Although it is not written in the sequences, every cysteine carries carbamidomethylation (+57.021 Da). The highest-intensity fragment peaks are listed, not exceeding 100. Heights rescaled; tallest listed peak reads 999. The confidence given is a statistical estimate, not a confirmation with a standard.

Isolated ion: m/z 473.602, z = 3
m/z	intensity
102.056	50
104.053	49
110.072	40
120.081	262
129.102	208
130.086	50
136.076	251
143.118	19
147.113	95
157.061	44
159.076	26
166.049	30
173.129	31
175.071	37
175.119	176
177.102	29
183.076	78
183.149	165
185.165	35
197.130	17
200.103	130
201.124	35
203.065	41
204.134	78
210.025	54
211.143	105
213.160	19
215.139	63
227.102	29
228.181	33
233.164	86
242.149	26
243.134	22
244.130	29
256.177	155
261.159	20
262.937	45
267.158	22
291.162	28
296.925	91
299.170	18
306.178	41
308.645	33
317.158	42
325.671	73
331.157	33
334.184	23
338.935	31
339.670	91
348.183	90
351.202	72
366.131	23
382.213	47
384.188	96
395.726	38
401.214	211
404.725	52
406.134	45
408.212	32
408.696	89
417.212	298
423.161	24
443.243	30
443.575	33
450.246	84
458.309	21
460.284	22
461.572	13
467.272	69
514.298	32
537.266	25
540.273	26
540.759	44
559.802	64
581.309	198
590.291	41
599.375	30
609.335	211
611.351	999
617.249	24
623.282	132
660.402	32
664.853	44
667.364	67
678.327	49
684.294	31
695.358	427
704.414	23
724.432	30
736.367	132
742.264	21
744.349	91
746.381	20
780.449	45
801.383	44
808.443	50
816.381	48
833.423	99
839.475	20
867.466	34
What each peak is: 102.056 = immonium E, 120.081 = b2-NH3 2+, 175.119 = y1, 183.149 = int. LP-CO, 197.130 = int. VP, 211.143 = int. LP, 227.102 = int. PE, 228.181 = a2, 256.177 = b2, 291.162 = b5 2+, 306.178 = y5 2+, 339.670 = b6-NH3 2+, 348.183 = b6 2+, 384.188 = y3-NH3, 401.214 = y3, 404.725 = b7 2+, 450.246 = b4-NH3, 467.272 = b4, 514.298 = y4, 581.309 = b5, 611.351 = y5, 667.364 = a6, 678.327 = b6-NH3, 695.358 = b6, 724.432 = y6, 780.449 = a7, 808.443 = b7
Ranking:
  RVPNNNLPIPER, almost certain
Monoisotopic mass: 1417.7790 Da
Share of listed intensity explained: 47%
Bond coverage: 8 of 11
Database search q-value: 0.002
Protein match: Adipocyte enhancer-binding protein 1 (AEBP1, Q8IUX7)
Species: Homo sapiens
Observed mass: 1417.784 Da
Peptide ends: one end was not made by the enzyme
Residues whose order the peaks leave open: R1-V2, P3-N4, P10-E11

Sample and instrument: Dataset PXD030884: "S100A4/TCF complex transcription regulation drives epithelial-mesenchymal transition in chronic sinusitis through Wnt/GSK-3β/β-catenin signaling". Source organism: Homo sapiens. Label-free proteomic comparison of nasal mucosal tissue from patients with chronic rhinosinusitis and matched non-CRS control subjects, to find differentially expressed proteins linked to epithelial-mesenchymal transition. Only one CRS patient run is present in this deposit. Recorded for this sample: material: nasal mucosa tissue; clinical group: chronic rhinosinusitis. The proteins were cleaved with trypsin. Mass spectrometer Q Exactive HF, fragmentation HCD.